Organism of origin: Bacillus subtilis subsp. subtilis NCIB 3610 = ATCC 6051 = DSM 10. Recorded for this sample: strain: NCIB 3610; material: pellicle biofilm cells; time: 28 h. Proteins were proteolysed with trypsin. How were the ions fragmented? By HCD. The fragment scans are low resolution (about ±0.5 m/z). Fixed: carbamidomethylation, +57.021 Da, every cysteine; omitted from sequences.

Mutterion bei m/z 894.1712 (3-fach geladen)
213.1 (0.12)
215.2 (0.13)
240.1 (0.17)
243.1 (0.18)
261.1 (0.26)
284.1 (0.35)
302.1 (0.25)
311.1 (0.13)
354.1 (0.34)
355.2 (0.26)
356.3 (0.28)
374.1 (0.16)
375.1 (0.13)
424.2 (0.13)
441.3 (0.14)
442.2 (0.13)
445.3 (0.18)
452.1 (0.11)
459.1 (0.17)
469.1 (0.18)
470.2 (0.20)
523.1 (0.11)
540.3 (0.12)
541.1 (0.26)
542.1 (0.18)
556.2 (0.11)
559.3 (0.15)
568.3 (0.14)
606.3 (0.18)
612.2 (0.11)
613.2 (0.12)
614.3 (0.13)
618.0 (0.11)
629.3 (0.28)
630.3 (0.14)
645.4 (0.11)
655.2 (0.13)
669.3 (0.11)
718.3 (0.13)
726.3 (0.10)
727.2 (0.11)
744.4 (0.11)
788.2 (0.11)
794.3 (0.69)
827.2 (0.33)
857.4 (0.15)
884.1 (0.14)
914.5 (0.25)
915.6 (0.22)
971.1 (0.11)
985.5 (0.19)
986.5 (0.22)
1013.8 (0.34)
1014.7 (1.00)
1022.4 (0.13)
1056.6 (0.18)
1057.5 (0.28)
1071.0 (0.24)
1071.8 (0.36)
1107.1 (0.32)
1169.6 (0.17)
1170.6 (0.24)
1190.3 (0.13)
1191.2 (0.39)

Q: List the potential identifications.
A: SVDPAANPYLALSVLLAAGLDGIK[+70.0419]NK
Estimated confidence: highly likely
Other possibilities: none in contention

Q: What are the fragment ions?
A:
b3-H2O 284.1
y19++ 1013.8
y16++ 827.2
y5 629.3
b6 541.1
y2 261.1
y8 914.5
b3 302.1
y20++ 1071.0
b5 470.2
y9 985.5
y10 1056.6
y2-H2O 243.1
y3 459.1
y11 1169.6
y7 857.4
y5 isotope 630.3
b7 655.2
y23++ 1190.3
y6 744.4

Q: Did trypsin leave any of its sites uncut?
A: No site was missed.

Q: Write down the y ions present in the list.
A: y2, y3, y5, y6, y7, y8, y9, y10, y11, y16, y19, y20 and y23.

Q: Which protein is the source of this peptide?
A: Glutamine synthetase (glnA, P12425), residues 336 to 361.

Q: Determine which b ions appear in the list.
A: b3, b5, b6 and b7.